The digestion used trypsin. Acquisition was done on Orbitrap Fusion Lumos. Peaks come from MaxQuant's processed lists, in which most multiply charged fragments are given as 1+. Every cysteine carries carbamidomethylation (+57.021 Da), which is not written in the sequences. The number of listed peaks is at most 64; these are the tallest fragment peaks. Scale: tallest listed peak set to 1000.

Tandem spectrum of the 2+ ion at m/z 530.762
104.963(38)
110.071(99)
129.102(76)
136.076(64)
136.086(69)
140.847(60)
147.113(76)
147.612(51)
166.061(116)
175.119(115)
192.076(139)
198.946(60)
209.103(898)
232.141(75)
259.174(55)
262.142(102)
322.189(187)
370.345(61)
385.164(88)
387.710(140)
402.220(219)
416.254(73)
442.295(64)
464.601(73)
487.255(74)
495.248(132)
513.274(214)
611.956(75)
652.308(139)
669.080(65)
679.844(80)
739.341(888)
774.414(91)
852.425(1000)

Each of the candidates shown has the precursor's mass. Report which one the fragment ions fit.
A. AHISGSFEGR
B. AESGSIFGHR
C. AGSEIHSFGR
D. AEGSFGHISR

Candidate A. Matched fragment ions of the b and y series: 8 for A, 2 for B, 3 for C and 2 for D.

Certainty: very high
Identified fragments:
ion	m/z
immonium H	110.071
y1	175.119
b2	209.103
y2	232.141
b3	322.189
y9^2+	495.248
y6	652.308
y7	739.341
y8	852.425